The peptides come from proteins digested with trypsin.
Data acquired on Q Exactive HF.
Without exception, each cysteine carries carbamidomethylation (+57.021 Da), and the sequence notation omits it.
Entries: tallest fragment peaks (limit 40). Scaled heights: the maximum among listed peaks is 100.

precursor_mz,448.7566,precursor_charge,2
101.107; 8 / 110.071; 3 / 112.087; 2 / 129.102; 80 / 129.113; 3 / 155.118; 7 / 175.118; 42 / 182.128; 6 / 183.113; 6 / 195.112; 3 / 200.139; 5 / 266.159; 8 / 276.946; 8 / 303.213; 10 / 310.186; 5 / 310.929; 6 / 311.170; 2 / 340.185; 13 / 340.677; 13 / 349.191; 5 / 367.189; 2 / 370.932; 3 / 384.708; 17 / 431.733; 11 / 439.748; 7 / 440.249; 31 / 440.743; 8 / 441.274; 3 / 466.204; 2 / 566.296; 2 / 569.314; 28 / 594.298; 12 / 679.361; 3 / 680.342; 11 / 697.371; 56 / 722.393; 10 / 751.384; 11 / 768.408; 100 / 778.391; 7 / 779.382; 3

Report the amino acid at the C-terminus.
R = arginine.

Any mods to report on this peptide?
None to report.

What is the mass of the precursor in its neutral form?
895.499 Da. Working: subtract the proton mass 1.00728 from the m/z, then multiply by 2.

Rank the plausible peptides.
KAQEHKR, probability 99%

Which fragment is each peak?
y1 (175.118) | y2 (303.213) | y4 (569.314) | y5 (697.371) | y5++ (349.191) | y6 (768.408) | y6++ (384.708) | b2 (200.139) | b5 (594.298) | b6 (722.393) | y5-H2O (679.361) | y5-NH3 (680.342) | y5-H2O++ (340.185) | y5-NH3++ (340.677) | y6-NH3 (751.384) | b2-H2O (182.128) | b2-NH3 (183.113) | b3-H2O (310.186) | b3-NH3 (311.170) | a1 (101.107) | parent-H2O++ (439.748) | int HK (266.159) | int AQEH (466.204) | immonium H (110.071) | immonium R-NH3 (112.087) | immonium R (129.113)

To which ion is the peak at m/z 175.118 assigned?
The peak at m/z 175.118 is the ion y1, which here means the last residue (R), charge 1+.